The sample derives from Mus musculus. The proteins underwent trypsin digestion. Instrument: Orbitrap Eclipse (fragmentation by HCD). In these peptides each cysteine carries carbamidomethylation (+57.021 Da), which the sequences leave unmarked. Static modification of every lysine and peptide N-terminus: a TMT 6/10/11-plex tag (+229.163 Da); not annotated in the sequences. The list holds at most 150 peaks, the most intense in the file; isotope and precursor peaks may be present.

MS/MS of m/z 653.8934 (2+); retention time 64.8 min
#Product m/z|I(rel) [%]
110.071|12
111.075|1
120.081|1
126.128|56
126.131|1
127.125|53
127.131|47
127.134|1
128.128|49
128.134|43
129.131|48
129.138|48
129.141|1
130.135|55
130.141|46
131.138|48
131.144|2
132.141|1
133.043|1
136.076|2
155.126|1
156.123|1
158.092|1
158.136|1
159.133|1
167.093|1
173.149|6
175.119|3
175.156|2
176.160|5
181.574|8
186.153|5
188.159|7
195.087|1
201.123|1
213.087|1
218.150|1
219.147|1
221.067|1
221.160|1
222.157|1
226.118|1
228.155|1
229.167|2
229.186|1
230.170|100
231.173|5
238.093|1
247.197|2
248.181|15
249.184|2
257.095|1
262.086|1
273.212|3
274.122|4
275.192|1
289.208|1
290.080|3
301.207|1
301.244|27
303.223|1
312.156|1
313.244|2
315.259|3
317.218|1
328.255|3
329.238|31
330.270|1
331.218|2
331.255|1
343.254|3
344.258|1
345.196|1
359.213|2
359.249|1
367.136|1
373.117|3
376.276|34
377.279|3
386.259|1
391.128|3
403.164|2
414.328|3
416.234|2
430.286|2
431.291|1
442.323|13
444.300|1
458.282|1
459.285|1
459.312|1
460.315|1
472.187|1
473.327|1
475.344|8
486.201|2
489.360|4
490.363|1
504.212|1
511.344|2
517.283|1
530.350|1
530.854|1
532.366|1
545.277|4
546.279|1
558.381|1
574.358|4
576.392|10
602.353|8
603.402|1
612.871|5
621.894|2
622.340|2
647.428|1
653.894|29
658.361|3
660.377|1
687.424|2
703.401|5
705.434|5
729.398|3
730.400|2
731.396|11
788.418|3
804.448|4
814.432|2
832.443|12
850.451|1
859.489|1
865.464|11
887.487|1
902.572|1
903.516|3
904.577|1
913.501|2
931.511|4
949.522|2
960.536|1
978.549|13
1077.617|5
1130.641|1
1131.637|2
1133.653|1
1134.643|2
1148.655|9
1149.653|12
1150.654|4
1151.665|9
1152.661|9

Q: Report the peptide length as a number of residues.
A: Peptide length = 7 residues.

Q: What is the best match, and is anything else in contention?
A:
* VLCETVK, near certain

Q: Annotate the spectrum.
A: y1 = 376.276, y2 = 475.344, y3 = 576.392, y4 = 705.434, y5 = 865.464, y6 = 978.549, b1 = 329.238, b2 = 442.323, b3 = 602.353, b4 = 731.396, b5 = 832.443, b6 = 931.511, y1-NH3 = 359.249, y3-H2O = 558.381, y4-H2O = 687.424, y6-H2O = 960.536, b5-H2O = 814.432, b6-H2O = 913.501, a1 = 301.244, a2 = 414.328, a3 = 574.358, a4 = 703.401, a5 = 804.448, a6 = 903.516, precursor++ = 653.894, internal CET-H2O = 373.117, internal CET = 391.128, internal LCE = 403.164, internal LCET = 504.212, imm(C(cam)) = 133.043, intact tag = 230.170, reporter = 126.128, reporter = 126.131, reporter = 127.125, reporter = 127.131, reporter = 127.134, reporter = 128.128, reporter = 128.134, reporter = 129.131, reporter = 129.138, reporter = 129.141, reporter = 130.135, reporter = 130.141, reporter = 131.138, reporter = 131.144, reporter 13C = 132.141, intact tag 13C = 231.173, y1 13C = 377.279

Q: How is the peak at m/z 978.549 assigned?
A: Assignment for m/z 978.549: y6, i.e. the last 6 residues (LCETVK), charge 1+.